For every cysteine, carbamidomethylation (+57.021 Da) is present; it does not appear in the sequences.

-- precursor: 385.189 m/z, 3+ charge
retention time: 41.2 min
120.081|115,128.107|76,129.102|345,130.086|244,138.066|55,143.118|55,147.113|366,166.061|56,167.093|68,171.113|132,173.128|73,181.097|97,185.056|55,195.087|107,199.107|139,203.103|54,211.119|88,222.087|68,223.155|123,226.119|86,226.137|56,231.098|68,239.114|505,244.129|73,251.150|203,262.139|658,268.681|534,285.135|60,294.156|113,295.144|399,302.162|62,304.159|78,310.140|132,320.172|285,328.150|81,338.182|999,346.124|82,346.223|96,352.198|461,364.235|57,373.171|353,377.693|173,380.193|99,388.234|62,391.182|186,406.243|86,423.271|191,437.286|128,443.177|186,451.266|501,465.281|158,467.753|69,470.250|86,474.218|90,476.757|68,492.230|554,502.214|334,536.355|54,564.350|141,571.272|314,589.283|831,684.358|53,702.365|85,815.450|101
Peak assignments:
- 147.11: y1 +K
- 470.25: y3 +HW
- 304.16: y4^2+ +H
- 377.69: y5^2+ +F
- 129.10: y1-H2O
- 130.09: y1-NH3
- 120.08: Imm-F
Candidates:
1. DNAVFHHWK [good]
Modified residues: none
Calculated mass: 1152.5465 Da
Explained intensity: 11%
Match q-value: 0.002

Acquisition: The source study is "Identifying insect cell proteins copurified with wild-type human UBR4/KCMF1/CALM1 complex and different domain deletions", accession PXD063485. Sample source (organism): Trichoplusia ni. Digestion: trypsin. Mass spectrometer: Orbitrap Exploris 480. Fragmentation method: HCD.